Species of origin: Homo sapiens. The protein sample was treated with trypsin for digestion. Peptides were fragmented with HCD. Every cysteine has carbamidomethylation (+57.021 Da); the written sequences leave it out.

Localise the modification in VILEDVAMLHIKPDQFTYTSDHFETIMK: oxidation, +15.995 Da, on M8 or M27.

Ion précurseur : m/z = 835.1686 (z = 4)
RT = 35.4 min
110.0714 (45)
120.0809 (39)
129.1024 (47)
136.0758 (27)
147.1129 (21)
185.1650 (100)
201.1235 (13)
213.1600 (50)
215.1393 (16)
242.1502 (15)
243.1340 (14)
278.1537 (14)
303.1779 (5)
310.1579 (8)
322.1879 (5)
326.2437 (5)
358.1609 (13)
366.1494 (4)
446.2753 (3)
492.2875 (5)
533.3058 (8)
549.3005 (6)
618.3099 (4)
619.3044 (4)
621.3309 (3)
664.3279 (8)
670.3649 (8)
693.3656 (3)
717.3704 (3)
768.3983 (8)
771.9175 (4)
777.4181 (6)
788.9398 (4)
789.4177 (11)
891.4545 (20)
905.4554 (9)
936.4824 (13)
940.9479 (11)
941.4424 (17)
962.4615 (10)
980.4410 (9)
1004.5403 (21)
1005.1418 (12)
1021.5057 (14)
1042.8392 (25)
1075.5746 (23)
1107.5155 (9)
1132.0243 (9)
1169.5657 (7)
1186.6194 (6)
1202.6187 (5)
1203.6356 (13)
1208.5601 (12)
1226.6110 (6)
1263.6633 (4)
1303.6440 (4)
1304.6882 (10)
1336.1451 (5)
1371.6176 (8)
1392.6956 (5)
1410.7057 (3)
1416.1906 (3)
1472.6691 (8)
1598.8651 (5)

Position of the modification: M8. Written out: VILEDVAM[Oxidation]LHIKPDQFTYTSDHFETIMK. The ions y2 at 278.1537, y16 2+ at 980.4410 and y10 at 1208.5601 fit M8 and not M27.

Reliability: 99%
Peak labels: [(185.1650, "a2"), (213.1600, "b2"), (129.1024, "y1-H2O"), (110.0714, "immonium H"), (120.0809, "immonium F"), (136.0758, "immonium Y"), (147.1129, "y1"), (215.1393, "int. TI"), (278.1537, "y2"), (243.1340, "int. LE"), (358.1609, "int. LED"), (1208.5601, "y10"), (980.4410, "y16 2+"), (905.4554, "y7"), (1107.5155, "y9"), (1371.6176, "y11"), (1472.6691, "y12"), (768.3983, "y6"), (1169.5657, "y19 2+"), (492.2875, "y4"), (326.2437, "b3"), (621.3309, "y5")]